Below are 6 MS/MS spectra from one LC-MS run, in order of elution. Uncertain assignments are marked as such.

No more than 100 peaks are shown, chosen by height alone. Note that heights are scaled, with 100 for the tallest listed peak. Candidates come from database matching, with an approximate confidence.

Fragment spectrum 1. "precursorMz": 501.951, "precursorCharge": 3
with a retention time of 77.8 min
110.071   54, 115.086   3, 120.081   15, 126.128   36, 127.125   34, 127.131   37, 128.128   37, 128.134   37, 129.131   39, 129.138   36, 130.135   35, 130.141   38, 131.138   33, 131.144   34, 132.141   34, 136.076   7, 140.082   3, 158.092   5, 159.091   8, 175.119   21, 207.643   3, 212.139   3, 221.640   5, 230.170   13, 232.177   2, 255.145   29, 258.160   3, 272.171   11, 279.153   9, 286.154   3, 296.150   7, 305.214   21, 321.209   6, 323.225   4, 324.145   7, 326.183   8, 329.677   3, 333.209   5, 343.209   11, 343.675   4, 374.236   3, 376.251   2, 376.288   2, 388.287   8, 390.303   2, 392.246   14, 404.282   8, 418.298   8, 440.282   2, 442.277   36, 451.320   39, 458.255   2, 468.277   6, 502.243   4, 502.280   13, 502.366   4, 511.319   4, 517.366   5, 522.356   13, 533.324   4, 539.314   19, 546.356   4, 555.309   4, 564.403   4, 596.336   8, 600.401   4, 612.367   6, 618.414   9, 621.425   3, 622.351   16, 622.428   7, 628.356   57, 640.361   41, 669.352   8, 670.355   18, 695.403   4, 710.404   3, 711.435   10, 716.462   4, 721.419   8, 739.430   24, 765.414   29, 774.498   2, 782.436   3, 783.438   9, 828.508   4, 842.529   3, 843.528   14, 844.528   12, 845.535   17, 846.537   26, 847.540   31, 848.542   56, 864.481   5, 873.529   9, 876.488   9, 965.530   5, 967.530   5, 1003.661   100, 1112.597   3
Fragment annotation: 628.356: y5; 110.071: H immonium; 640.361: b3; 129.131: reporter; 130.141: reporter; 127.131: reporter; 128.128: reporter; 128.134: reporter; 442.277: y4; 129.138: reporter; 126.128: reporter; 130.135: reporter; 131.144: reporter; 132.141: reporter; 127.125: reporter; 131.138: reporter; 765.414: y6; 255.145: y2-NH3; 739.430: b4; 175.119: y1; 305.214: intact tag; 539.314: b2; 622.351: b3-H2O; 120.081: F immonium; 392.246: b1; 272.171: y2; 343.209: y3; 711.435: a4; 876.488: b5; 721.419: b4-H2O; 159.091: W immonium; 326.183: y3-NH3; 324.145: internal HW; 296.150: internal HW-CO; 612.367: a3; 158.092: y1-NH3; 864.481: y7; 221.640: y4^2; 965.530: y8; 511.319: a2; 258.160: internal WV-CO; 1112.597: y9; 286.154: internal WV
Candidates, best first:
1) [+304.2071]-SFTVHWVAPR [almost certain]

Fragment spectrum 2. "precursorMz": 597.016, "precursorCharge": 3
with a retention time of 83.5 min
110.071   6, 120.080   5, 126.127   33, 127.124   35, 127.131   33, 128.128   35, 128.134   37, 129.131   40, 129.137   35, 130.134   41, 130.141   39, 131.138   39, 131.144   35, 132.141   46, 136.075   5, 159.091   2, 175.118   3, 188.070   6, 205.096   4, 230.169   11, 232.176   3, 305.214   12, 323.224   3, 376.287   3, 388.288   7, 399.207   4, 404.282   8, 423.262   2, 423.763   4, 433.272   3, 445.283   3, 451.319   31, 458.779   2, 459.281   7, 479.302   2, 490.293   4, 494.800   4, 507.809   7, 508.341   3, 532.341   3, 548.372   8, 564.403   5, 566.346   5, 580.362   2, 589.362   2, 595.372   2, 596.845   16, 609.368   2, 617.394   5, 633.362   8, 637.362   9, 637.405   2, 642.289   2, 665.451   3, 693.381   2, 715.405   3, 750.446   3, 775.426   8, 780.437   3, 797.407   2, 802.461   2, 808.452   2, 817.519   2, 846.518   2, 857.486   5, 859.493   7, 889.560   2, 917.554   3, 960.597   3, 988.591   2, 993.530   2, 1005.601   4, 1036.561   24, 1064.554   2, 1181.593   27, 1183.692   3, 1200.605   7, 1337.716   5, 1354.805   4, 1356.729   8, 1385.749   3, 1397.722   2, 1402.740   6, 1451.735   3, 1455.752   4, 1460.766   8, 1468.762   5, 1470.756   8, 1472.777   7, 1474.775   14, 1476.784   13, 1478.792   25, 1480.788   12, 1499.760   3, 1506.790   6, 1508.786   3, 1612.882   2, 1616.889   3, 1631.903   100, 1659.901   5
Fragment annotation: no assignments
Candidates, best first: unassigned

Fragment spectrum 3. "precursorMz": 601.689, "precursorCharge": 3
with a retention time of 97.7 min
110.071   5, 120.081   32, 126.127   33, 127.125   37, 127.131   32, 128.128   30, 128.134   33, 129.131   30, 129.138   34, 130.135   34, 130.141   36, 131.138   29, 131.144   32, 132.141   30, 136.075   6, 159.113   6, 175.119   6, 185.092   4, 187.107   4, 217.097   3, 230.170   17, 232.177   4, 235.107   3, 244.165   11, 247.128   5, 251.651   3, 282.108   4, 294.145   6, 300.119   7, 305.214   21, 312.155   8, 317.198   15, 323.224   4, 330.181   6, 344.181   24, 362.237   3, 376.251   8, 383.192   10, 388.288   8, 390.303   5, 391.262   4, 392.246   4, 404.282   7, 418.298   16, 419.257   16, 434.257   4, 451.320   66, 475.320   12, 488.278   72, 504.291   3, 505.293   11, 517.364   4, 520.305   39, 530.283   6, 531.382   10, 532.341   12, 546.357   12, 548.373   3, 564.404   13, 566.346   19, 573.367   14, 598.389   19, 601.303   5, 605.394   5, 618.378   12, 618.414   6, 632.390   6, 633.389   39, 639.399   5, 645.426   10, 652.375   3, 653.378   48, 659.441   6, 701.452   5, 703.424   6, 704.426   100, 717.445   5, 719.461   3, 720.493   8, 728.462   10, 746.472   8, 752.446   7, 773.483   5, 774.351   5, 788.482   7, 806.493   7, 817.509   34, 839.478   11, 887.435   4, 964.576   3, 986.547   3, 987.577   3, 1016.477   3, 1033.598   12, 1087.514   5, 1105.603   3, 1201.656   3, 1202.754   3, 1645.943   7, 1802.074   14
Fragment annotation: 704.426: b4; 451.320: y1; 653.378: y3; 633.389: b3; 520.305: b2; 127.125: reporter; 130.141: reporter; 130.135: reporter; 129.138: reporter; 817.509: b5; 128.134: reporter; 126.127: reporter; 120.081: F immonium; 131.144: reporter; 127.131: reporter; 132.141: reporter; 128.128: reporter; 129.131: reporter; 131.138: reporter; 305.214: intact tag; 566.346: y2; 1033.598: b7-H2O; 839.478: y5; 752.446: y4; 605.394: a3; 392.246: b1; 986.547: y6; 964.576: b6
Candidates, best first:
1) [+304.2071]-SQLALFSVSDK[+304.2071] [almost certain]

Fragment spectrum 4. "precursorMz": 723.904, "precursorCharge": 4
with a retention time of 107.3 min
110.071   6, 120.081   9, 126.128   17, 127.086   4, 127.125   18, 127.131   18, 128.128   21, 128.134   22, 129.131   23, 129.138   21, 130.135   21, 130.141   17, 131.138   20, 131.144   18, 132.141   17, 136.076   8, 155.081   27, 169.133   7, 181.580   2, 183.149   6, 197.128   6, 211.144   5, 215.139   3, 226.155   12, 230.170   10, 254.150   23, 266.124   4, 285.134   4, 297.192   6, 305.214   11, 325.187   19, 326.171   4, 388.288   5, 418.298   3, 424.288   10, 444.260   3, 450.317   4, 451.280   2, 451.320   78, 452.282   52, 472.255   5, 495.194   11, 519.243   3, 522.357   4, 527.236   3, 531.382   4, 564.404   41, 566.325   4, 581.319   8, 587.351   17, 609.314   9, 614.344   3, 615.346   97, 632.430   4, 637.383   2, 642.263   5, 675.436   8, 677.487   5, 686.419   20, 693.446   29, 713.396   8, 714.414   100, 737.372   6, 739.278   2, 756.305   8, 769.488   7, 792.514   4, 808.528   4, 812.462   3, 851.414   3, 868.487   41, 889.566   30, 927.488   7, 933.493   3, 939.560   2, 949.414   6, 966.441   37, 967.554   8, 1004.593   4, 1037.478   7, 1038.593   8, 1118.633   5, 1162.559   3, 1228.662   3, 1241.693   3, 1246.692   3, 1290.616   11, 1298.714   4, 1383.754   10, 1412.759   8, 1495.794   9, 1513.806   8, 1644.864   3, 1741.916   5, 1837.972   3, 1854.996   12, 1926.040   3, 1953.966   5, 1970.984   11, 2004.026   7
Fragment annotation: 714.414: b3; 615.346: b2; 451.320: y1; 452.282: b1; 564.404: y2; 868.487: b5; 889.566: y5; 693.446: y3; 155.081: internal PG; 254.150: internal VPG; 129.131: reporter; 128.134: reporter; 130.135: reporter; 128.128: reporter; 129.138: reporter; 686.419: a3; 131.138: reporter; 325.187: internal PIN; 127.131: reporter; 131.144: reporter; 127.125: reporter; 130.141: reporter; 126.128: reporter; 132.141: reporter; 587.351: a2; 1854.996: y13; 305.214: intact tag; 495.194: internal HQND; 1383.754: y9; 424.288: a1; 120.081: F immonium; 609.314: internal PINFH; 136.076: Y immonium; 1038.593: b7; 1513.806: y10-NH3; 675.436: y3-H2O; 967.554: b6; 2004.026: b15; 169.133: internal VP-CO; 737.372: internal PINFHQ; 197.128: internal VP; 110.071: H immonium; 183.149: internal PI-CO; 1118.633: y7; 472.255: internal PINF; 211.144: internal PI; 1004.593: y6; 326.171: internal PVE; 285.134: internal FH; 792.514: y4; 127.086: internal PG-CO; 266.124: internal HQ; 527.236: internal NFHQ; 1926.040: y14; 1246.692: y8; 1644.864: y11; 1837.972: y13-NH3; 939.560: a6
Candidates, best first:
1) [+304.2071]-FYVPGVAPINFHQNDPVEIK[+304.2071] [almost certain]

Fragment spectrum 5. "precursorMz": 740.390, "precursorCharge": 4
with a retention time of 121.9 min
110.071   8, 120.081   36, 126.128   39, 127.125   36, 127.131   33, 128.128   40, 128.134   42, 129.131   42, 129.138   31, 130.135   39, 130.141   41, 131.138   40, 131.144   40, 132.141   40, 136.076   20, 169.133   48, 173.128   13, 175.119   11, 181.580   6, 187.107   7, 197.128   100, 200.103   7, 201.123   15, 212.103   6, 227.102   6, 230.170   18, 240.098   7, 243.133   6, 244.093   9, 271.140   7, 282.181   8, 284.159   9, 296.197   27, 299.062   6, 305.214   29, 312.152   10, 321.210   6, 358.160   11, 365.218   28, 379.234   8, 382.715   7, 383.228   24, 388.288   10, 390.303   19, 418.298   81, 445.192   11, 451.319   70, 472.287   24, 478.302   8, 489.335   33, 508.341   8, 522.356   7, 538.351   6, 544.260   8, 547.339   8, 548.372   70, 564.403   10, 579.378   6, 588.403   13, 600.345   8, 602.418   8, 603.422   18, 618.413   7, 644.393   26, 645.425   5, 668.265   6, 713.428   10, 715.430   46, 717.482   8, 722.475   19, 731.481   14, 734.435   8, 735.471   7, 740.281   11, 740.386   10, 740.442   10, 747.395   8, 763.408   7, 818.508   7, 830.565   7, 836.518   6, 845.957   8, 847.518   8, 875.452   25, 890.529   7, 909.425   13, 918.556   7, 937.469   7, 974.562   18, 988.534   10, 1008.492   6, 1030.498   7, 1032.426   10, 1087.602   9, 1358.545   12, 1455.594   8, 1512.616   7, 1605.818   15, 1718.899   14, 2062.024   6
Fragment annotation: 418.298: b1; 548.372: y2; 451.319: y1; 715.430: b4; 129.131: reporter; 128.134: reporter; 130.141: reporter; 132.141: reporter; 131.138: reporter; 131.144: reporter; 128.128: reporter; 126.128: reporter; 130.135: reporter; 127.125: reporter; 120.081: F immonium; 127.131: reporter; 129.138: reporter; 305.214: intact tag; 644.393: b3; 390.303: a1; 1605.818: b13; 1718.899: b14; 740.386: prec^4; 1030.498: y16^2
Candidates, best first:
1) [+304.2071]-IPEALAGPPNDFGLFLSDDDPK[+304.2071], carrying a sodium ion in place of a proton (+21.982 Da) at an undetermined site [highly likely]

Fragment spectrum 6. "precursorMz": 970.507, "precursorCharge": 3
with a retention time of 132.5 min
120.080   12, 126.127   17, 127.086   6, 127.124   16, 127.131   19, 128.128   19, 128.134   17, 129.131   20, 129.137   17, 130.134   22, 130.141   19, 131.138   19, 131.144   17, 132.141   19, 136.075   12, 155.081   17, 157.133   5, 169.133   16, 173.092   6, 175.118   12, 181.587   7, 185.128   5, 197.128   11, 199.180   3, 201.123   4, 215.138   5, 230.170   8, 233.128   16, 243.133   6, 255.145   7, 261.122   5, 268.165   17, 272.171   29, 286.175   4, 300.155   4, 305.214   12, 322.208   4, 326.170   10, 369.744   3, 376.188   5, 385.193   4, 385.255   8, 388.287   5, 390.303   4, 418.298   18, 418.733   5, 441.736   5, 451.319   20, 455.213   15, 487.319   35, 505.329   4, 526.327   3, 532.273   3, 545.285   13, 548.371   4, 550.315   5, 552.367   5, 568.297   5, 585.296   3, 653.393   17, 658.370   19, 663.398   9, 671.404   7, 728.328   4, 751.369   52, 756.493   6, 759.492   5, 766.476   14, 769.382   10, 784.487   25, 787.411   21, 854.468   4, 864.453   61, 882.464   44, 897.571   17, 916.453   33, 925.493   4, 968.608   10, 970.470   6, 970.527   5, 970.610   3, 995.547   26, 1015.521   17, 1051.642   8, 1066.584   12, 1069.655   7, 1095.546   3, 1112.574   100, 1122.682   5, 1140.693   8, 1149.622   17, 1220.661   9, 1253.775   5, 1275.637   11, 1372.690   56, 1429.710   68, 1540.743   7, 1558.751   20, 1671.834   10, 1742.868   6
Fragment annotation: 1112.574: y9; 1429.710: y12; 864.453: b5-H2O; 1372.690: y11; 751.369: b4-H2O; 882.464: b5; 487.319: b2-H3PO4; 916.453: y7; 272.171: y2; 995.547: b6; 784.487: b5-H3PO4; 130.134: reporter; 787.411: y6; 1558.751: y13; 129.131: reporter; 128.128: reporter; 132.141: reporter; 127.131: reporter; 130.141: reporter; 131.138: reporter; 658.370: y5; 418.298: b1; 897.571: b6-H3PO4; 129.137: reporter; 131.144: reporter; 1149.622: b8-H2O; 1015.521: y8; 268.165: internal LAT-H2O; 126.127: reporter; 155.081: internal GP; 128.134: reporter; 127.124: reporter; 233.128: internal PY-CO; 169.133: internal PV-CO; 455.213: internal PVEE; 545.285: y4; 305.214: intact tag; 1066.584: b7; 136.075: Y immonium; 175.118: y1; 1275.637: y10; 197.128: internal PV; 1671.834: y14; 968.608: b7-H3PO4; 769.382: b4; 326.170: internal PVE; 1220.661: b9-H2O; 385.255: y3; 1140.693: b9-H3PO4; 1069.655: b8-H3PO4; 671.404: b4-H3PO4; 1540.743: y13-H2O; 255.145: y2-NH3; 127.086: internal GP-CO; 243.133: internal LE; 173.092: internal AT; 1742.868: y15; 1253.775: b10-H3PO4; 568.297: internal PVEEI; 185.128: internal LA; 157.133: internal LA-CO; 261.122: internal PY; 215.138: internal LE-CO; 300.155: internal LEG; 201.123: internal SL; 286.175: internal LAT; 390.303: a1; 728.328: internal PVEEIC[+57.0215]; 854.468: a5; 585.296: b2; 1095.546: y9-NH3
Candidates, best first:
1) [+304.2071]-LS[+79.9663]PSLLATALEGPYPVEEIC[+57.0215]LPR [almost certain]

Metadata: Organism of origin: Mus musculus. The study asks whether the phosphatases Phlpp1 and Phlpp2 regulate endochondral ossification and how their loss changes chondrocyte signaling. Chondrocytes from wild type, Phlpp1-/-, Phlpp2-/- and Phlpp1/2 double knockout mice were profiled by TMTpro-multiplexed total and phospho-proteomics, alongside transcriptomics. Recorded for this sample: material: chondrocytes; extract: total protein (unenriched); fraction: 04. The proteins underwent trypsin digestion. MS/MS acquired on Orbitrap Fusion Lumos.